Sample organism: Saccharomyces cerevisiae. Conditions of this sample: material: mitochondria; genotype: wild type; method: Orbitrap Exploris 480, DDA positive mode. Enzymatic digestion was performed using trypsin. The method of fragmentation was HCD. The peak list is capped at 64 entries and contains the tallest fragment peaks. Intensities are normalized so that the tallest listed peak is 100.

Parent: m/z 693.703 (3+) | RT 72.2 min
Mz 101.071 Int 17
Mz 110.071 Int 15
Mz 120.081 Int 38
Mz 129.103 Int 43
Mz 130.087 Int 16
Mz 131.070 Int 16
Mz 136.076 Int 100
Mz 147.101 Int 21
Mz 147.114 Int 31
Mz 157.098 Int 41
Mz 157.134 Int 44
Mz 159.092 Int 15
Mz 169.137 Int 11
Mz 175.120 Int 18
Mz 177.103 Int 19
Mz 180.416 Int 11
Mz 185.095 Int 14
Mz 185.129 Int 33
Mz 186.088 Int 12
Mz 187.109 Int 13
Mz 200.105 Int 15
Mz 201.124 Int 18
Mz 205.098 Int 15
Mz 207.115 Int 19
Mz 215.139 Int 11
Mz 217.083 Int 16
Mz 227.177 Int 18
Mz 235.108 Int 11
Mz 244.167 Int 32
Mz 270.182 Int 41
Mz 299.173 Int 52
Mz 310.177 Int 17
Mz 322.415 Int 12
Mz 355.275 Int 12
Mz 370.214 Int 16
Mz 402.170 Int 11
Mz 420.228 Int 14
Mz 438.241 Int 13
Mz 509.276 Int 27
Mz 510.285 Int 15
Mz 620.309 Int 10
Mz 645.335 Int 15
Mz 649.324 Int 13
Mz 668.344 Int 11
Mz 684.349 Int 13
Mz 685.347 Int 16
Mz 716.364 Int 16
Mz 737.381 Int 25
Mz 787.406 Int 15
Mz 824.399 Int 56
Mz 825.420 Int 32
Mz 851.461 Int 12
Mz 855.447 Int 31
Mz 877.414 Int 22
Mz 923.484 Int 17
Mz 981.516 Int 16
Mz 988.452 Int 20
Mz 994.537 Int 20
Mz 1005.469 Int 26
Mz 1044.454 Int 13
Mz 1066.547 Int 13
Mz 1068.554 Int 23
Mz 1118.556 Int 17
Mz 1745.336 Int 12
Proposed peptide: AINAPPSTVYAAVSEVAQYK 0.99
Modifications: none
Elemental formula: C94H147N23O30
Calculated mass: 2078.0684 Da
Matched intensity: 44%
Bond coverage: 12 of 19
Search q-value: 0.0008
From protein: Coenzyme Q-binding protein COQ10, mitochondrial (COQ10, Q08058)
Species: Saccharomyces cerevisiae
Measured neutral mass: 2078.087 Da
Order not shown by the fragments: A1-I2, P5-V9, Y10-A11, E15-V16
Annotation:
136.076	imm(Y)
824.399	y7
299.173	b3
157.134	a2
129.103	y1-H2O
185.129	b2
855.447	y16^2
147.114	y1
509.276	y4
737.381	y6
1068.554	b11-NH3
994.537	y9
310.177	y2
101.071	imm(Q)
923.484	y8
370.214	b4
130.087	y1-NH3
420.228	y3-H2O
438.241	y3
851.461	b9